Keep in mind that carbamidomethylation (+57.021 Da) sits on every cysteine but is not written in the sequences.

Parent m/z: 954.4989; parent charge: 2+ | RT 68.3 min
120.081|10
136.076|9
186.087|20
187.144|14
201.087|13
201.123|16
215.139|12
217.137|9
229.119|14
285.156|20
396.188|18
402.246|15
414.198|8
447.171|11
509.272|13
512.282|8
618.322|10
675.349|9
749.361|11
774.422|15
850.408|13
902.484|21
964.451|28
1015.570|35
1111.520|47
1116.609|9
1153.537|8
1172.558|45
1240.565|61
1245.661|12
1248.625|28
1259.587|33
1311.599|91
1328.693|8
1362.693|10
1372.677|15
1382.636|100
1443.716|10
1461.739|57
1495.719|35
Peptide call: VNPIHGGVGAITETDIMLA
Estimated probability: 90%
Mods: none
Share of listed intensity explained: 19%
Backbone bonds with an ion: 7 of 18
Observed mass: 1906.983 Da
Specificity: one end was not made by the enzyme
Order not fixed by the main ion series: V1-G7, G9-A10, T14-D15, I16-A19
Fragment annotation: 675.349 b7; 774.422 b8; 902.484 b10; 1015.570 b11; 1116.609 b12; 1245.661 b13; 1461.739 b15; 1328.693 b14-H2O; 1443.716 b15-H2O

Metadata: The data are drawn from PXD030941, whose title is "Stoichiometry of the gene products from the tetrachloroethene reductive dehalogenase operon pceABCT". The enzyme used for digestion was trypsin. The instrument in this experiment was Orbitrap Exploris 480.